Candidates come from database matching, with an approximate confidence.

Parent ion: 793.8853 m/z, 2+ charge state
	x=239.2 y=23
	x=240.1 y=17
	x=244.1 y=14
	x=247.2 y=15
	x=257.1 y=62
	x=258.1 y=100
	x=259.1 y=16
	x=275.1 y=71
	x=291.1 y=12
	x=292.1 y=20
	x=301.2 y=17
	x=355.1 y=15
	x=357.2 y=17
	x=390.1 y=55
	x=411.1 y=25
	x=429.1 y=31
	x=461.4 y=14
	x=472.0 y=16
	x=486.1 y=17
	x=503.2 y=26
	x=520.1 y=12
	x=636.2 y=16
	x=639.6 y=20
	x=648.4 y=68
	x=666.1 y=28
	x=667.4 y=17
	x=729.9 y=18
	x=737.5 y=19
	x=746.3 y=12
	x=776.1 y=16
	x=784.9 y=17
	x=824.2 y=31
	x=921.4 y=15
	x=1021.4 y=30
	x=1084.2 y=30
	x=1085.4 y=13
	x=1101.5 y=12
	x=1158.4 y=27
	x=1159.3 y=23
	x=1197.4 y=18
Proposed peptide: KYHGNYSAYLDQK
Certainty: very high
Modifications: none
Molecular formula: C72H103N19O22
Precursor mass error: +2.2 ppm
Explained intensity: 55%
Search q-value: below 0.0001
Measured neutral mass: 1585.756 Da
Fragment ions: 275.1 = y2, 390.1 = y3, 503.2 = y4, 824.2 = y7, 1101.5 = y9, 1158.4 = y10, 648.4 = y11 2+, 729.9 = y12 2+, 292.1 = b2, 429.1 = b3, 486.1 = b4, 921.4 = b8, 461.4 = b8 2+, 1197.4 = b10, 257.1 = y2-H2O, 411.1 = b3-H2O, 746.3 = b6-NH3, 784.9 = precursor-H2O 2+, 1159.3 = y10 isotope

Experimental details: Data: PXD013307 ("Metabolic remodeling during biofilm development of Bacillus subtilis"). This sample is of Bacillus subtilis subsp. subtilis NCIB 3610 = ATCC 6051 = DSM 10 origin. Recorded for this sample: strain: NCIB 3610; material: pellicle biofilm cells; time: 32 h. Enzymatic digestion was performed using trypsin. Fragmentation type: HCD. Expect fragment mass errors of up to 0.5 m/z.